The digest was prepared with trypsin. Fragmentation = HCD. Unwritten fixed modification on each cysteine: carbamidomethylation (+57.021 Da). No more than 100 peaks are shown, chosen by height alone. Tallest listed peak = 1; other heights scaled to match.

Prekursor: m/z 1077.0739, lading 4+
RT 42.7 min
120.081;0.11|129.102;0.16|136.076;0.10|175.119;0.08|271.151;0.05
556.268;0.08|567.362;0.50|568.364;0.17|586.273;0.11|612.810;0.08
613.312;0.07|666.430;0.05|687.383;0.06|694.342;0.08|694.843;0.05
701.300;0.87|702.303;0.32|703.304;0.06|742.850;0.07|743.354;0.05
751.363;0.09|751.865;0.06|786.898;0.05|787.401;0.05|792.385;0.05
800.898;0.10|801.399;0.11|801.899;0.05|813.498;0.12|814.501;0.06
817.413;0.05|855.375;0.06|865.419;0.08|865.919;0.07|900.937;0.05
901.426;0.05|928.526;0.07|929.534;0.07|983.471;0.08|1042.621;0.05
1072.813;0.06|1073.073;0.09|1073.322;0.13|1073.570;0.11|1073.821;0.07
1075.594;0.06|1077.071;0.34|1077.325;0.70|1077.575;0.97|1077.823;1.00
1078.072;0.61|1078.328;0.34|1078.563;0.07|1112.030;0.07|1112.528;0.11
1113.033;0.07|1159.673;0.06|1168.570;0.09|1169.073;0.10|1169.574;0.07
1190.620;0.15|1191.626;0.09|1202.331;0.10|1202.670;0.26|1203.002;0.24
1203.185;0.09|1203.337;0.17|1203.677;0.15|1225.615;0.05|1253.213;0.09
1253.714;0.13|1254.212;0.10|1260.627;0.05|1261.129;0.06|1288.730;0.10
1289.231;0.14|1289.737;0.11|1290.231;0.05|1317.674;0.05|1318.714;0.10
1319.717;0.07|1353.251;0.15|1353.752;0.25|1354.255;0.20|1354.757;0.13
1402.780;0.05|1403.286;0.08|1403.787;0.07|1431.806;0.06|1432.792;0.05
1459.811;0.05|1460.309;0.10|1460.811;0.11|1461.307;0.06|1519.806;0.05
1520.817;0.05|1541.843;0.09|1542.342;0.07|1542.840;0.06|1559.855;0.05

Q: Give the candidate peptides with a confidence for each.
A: NRWEDPGKQLYNVEATSYALLALLQLKDFDFVPPVVR
Posterior probability: 99%

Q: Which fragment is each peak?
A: 175.12 y1 | 567.36 y5 | 666.43 y6 | 813.50 y7 | 928.53 y8 | 1190.62 y10 | 1318.71 y11 | 1431.81 y12 | 1559.86 y13 | 1253.21 y22 2+ | 1288.73 y23 2+ | 1353.25 y24 2+ | 1402.78 y25 2+ | 1459.81 y26 2+ | 1202.33 y32 3+ | 271.15 b2 | 586.27 b4 | 701.30 b5 | 855.38 b7 | 983.47 b8 | 556.27 b9 2+ | 612.81 b10 2+ | 694.34 b11 2+ | 751.36 b12 2+ | 800.90 b13 2+ | 865.42 b14 2+ | 900.94 b15 2+ | 1112.03 b19 2+ | 1168.57 b20 2+ | 1260.63 b22 2+ | 1541.84 y13-H2O | 742.85 b12-NH3 2+ | 792.39 b13-NH3 2+ | 1072.81 p-NH3 4+ | 1077.07 p 4+ | 687.38 int. PGKQLY | 120.08 immonium F | 136.08 immonium Y | 568.36 y5 iso1 | 613.31 b10 2+ iso1 | 694.84 b11 2+ iso1 | 702.30 b5 iso1 | 703.30 b5 iso2 | 743.35 b12-NH3 2+ iso1 | 751.87 b12 2+ iso1 | 801.40 b13 2+ iso1 | 801.90 b13 2+ iso2 | 814.50 y7 iso1 | 865.92 b14 2+ iso1 | 929.53 y8 iso1 | 1073.07 p-NH3 4+ iso1 | 1073.32 p-NH3 4+ iso2 | 1073.57 p-NH3 4+ iso3 | 1077.33 p 4+ iso1 | 1077.58 p 4+ iso2 | 1077.82 p 4+ iso3 | 1112.53 b19 2+ iso1 | 1113.03 b19 2+ iso2 | 1169.07 b20 2+ iso1 | 1169.57 b20 2+ iso2 | 1191.63 y10 iso1 | 1202.67 y32 3+ iso1 | 1203.00 y32 3+ iso2 | 1203.34 y32 3+ iso3 | 1253.71 y22 2+ iso1 | 1254.21 y22 2+ iso2 | 1261.13 b22 2+ iso1 | 1289.23 y23 2+ iso1 | 1289.74 y23 2+ iso2 | 1290.23 y23 2+ iso3 | 1319.72 y11 iso1 | 1353.75 y24 2+ iso1 | 1354.26 y24 2+ iso2 | 1354.76 y24 2+ iso3 | 1403.29 y25 2+ iso1 | 1403.79 y25 2+ iso2 | 1460.31 y26 2+ iso1 | 1460.81 y26 2+ iso2 | 1461.31 y26 2+ iso3 | 1542.84 y13-H2O iso1